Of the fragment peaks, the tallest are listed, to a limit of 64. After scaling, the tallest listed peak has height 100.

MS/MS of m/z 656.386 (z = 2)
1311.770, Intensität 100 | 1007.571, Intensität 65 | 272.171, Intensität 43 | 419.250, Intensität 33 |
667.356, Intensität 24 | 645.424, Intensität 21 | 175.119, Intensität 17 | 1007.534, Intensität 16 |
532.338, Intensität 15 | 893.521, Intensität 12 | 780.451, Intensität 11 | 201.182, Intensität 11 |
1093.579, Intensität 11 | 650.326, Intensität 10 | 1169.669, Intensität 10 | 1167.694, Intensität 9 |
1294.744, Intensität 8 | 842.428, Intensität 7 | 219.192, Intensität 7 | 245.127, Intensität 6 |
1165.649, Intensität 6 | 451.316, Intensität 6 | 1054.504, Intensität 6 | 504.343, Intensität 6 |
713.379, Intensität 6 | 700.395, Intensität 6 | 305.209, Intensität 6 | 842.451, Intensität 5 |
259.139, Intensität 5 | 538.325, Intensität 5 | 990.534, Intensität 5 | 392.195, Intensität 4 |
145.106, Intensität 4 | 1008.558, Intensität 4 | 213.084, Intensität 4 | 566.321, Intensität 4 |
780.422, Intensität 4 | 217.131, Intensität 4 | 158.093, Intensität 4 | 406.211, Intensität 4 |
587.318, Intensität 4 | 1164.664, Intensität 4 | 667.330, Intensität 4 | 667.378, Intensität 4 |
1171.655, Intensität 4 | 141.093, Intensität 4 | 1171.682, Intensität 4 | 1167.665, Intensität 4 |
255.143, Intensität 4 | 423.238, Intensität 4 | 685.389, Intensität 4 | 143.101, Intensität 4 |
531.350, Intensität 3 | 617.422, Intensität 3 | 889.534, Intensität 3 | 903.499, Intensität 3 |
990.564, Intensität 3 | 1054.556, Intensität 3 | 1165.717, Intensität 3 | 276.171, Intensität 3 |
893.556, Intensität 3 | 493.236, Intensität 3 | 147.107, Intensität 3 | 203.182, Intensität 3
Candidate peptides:
1. [+304.2054]-NLLPFFTR - 99%
Theoretical neutral mass: 1310.7654 Da
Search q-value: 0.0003
Protein: Adenosylcobinamide-GDP ribazoletransferase (cobS, A0A097QVJ9)
Position in protein: 3-10
Organism: Thermococcus eurythermalis
Observed mass: 1310.757 Da
Fragment ions: y1 at 175.119, y2 at 276.171, y3 at 423.238, y5 at 667.356, y6 at 780.451, y7 at 893.521, b1 at 419.250, b2 at 532.338, b3 at 645.424, b5 at 889.534, y1-NH3 at 158.093, y2-NH3 at 259.139, y3-NH3 at 406.211, y5-NH3 at 650.326, a2 at 504.343, a3 at 617.422, precursor at 1311.770, PFF internal at 392.195

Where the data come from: Sampled organism(s): Thermococcus eurythermalis. Cells lysed in urea/thiourea/CHAPS, reduced, alkylated, acetone precipitated, trypsin digested, 8-plex iTRAQ labelled, pooled, SCX fractionated into 20 fractions; nano-LC C18 35 min gradient, TripleTOF 5600 IDA. Sample conditions: strain: A501; material: cells; medium: Thermococcales rich medium; genome: CP008887-CP008888. The proteins underwent trypsin digestion. Instrument for these spectra: TripleTOF 5600.